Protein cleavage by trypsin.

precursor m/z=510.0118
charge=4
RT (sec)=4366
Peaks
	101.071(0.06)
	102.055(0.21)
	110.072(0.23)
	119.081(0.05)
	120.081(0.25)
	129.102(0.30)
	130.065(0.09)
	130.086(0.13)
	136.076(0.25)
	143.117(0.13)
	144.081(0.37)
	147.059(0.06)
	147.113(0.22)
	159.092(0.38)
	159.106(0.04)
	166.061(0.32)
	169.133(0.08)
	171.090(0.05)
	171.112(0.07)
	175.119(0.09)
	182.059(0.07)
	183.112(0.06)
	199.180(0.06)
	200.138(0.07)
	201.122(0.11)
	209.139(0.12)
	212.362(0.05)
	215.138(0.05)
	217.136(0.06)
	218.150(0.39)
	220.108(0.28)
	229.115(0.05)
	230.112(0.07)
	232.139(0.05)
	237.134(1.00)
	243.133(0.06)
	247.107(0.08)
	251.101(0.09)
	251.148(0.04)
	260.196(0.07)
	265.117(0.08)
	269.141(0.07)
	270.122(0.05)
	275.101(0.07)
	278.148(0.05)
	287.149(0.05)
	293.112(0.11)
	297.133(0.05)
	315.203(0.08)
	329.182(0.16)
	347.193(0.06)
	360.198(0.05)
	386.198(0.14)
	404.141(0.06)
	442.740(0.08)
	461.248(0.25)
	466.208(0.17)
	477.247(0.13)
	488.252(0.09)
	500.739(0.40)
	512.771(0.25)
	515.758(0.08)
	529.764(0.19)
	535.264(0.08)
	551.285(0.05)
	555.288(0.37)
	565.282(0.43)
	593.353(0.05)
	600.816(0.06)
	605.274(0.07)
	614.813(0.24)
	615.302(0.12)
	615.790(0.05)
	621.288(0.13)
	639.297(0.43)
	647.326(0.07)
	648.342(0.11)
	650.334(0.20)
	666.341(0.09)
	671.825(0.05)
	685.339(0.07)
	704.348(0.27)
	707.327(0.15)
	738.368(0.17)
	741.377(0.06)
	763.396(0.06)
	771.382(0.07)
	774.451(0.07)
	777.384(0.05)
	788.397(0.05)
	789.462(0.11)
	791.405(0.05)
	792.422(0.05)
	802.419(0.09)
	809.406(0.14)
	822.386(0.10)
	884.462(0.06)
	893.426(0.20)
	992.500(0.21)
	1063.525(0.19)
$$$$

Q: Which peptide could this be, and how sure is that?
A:
  VHPNSVHIC[Propionamide]AVAVEYEAK 90%

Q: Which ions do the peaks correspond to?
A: 102.055 = imm. E | 110.072 = imm. H | 129.102 = y1-H2O | 130.086 = y1-NH3 | 136.076 = imm. Y | 147.113 = y1 | 200.138 = y2-H2O | 201.122 = y2-NH3 | 209.139 = a2 | 218.150 = y2 | 237.134 = b2 | 329.182 = y3-H2O | 347.193 = y3 | 386.198 = b7++ | 442.740 = b8++ | 529.764 = b9++ | 535.264 = b5 | 565.282 = b10++ | 614.813 = b11++ | 621.288 = y5-H2O | 639.297 = y5 | 648.342 = PNSVHI internal | 650.334 = b12++ | 738.368 = y6 | 771.382 = b7 | 809.406 = y7

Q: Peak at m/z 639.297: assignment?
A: m/z 639.297 is identified as y5, representing the last 5 residues (EYEAK), charge 1+.

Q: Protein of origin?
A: NADPH--cytochrome P450 reductase (Por, P37040), residues 464 to 481.

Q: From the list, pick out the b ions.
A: b2, b5, b7, b8, b9, b10, b11 and b12.